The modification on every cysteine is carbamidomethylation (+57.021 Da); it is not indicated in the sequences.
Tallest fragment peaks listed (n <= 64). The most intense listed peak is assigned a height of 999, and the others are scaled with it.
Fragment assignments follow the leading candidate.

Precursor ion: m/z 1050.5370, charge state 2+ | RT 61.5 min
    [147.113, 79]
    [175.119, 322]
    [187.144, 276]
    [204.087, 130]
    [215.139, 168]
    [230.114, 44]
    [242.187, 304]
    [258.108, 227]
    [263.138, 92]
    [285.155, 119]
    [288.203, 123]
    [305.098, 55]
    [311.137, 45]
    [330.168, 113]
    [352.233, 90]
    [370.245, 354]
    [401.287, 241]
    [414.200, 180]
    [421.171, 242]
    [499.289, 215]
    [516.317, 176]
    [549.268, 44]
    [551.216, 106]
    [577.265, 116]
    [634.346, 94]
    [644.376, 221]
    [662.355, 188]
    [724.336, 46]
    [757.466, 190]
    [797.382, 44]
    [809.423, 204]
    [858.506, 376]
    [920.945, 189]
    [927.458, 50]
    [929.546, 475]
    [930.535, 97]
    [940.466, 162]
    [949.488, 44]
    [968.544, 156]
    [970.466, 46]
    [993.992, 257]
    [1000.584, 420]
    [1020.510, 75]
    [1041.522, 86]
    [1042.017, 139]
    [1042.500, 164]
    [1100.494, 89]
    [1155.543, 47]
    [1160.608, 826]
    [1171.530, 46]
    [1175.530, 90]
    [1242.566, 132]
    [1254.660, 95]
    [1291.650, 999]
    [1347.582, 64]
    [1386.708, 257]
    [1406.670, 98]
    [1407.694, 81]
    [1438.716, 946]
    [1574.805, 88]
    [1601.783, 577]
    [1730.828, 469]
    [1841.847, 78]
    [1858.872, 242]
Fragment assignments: 175.119: y1, 288.203: y2, 401.287: y3, 516.317: y4, 644.376: y5, 757.466: y6, 858.506: y7, 929.546: y8, 1000.584: y9, 1160.608: y10, 1291.650: y11, 1438.716: y12, 1601.783: y13, 1730.828: y14, 1858.872: y15, 993.992: y16^2, 242.187: b2, 370.245: b3, 499.289: b4, 662.355: b5, 809.423: b6, 940.466: b7, 1100.494: b8, 1171.530: b9, 1242.566: b10, 1841.847: y15-NH3, 920.945: y15-H2O^2, 352.233: b3-H2O, 577.265: b9-H2O^2, 1041.522: parent-H2O^2, 1042.017: parent-NH3^2, 187.144: internal TL-CO, 215.139: internal TL, 230.114: internal QE-CO, 258.108: internal QE, 311.137: internal YF, 421.171: internal QEY, 549.268: internal KQEY
Candidate sequences: {"LKQEYFMCAATLQDIIR": 0.99}
Modified residues: only the fixed ones
Molecular formula: C93H150N24O27S2
Precursor error: +2.4 ppm
Intensity explained: 80%
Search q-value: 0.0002
Protein's organism: Psylliodes chrysocephalus

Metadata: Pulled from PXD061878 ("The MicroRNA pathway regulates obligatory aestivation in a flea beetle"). Origin (species): Psylliodes chrysocephalus. Sample conditions: material: whole body, adult females (pool of 4). The digesting enzyme was trypsin. Instrument: Q Exactive, HCD.